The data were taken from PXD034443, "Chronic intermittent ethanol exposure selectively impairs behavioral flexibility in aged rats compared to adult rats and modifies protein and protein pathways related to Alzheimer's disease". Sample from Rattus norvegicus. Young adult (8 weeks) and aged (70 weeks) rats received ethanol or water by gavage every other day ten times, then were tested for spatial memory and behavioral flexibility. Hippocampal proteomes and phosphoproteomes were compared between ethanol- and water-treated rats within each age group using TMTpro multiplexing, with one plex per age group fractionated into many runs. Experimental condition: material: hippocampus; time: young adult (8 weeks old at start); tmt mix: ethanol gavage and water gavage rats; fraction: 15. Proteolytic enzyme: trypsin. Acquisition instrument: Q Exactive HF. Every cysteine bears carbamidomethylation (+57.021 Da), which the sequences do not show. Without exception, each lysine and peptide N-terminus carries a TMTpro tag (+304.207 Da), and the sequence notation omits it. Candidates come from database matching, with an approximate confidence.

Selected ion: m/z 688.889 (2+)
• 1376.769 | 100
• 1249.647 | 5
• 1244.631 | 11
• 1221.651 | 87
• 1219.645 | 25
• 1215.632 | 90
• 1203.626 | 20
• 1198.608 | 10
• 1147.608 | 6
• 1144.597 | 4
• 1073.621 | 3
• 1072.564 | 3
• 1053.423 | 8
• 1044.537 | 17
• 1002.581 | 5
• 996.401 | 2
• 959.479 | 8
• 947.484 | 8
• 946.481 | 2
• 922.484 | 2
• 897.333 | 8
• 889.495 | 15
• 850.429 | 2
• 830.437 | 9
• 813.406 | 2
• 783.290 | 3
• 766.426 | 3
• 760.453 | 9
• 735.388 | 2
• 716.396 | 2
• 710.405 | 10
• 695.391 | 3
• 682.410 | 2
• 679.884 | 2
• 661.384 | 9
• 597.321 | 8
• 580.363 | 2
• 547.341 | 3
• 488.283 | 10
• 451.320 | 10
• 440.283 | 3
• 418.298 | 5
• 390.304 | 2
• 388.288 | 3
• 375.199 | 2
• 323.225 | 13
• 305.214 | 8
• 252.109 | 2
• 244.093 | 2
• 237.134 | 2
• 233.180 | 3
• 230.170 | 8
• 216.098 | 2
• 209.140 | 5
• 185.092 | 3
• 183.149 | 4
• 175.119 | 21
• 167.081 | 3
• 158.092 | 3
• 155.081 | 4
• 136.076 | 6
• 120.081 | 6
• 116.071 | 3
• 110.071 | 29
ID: LENVELAER, probability 0.99
PTMs: only the fixed ones
Backbone bonds with an ion: 8 of 8
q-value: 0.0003
Assigned peaks: 175.119 y1 | 375.199 y3 | 488.283 y4 | 716.396 y6 | 830.437 y7 | 959.479 y8 | 418.298 b1 | 547.341 b2 | 661.384 b3 | 760.453 b4 | 889.495 b5 | 1002.581 b6 | 1073.621 b7 | 158.092 y1-NH3 | 813.406 y7-NH3 | 390.304 a1 | 679.884 precursor-H2O(2+) | 1376.769 precursor | 305.214 cleaved tag